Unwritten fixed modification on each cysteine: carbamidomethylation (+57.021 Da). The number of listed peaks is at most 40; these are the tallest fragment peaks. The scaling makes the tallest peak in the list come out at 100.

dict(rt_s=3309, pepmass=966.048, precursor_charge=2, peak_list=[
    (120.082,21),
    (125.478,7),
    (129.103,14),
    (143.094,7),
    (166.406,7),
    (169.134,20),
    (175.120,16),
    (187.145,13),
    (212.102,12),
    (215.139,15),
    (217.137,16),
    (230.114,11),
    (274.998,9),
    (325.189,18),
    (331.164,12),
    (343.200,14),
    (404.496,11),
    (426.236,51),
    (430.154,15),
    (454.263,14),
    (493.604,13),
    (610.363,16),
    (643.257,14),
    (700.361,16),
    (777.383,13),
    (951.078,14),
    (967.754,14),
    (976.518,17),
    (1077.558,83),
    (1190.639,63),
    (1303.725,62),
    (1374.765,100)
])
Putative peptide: TIQTIALITYLMEHKR [secure]
Mods: none | Molecular formula: C87H147N23O24S | Calculated monoisotopic mass: 1930.0710 Da | Backbone bonds with an ion: 9 of 15 | Stretches of unproven order: T1-I2, T4-I5, Y10-L11, M12-K15
Assignments:
ion	m/z
y1	175.120
a2	187.145
int. QT-H2O	212.102
b2	215.139
int. QT	230.114
b3-H2O	325.189
b3	343.200
b4-H2O	426.236
b6-H2O	610.363
y5	700.361
y7	976.518
y8	1077.558
y9	1190.639
y10	1303.725
y11	1374.765

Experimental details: Species sampled: Homo sapiens. Digestion was done with trypsin. Fragmentation type: HCD.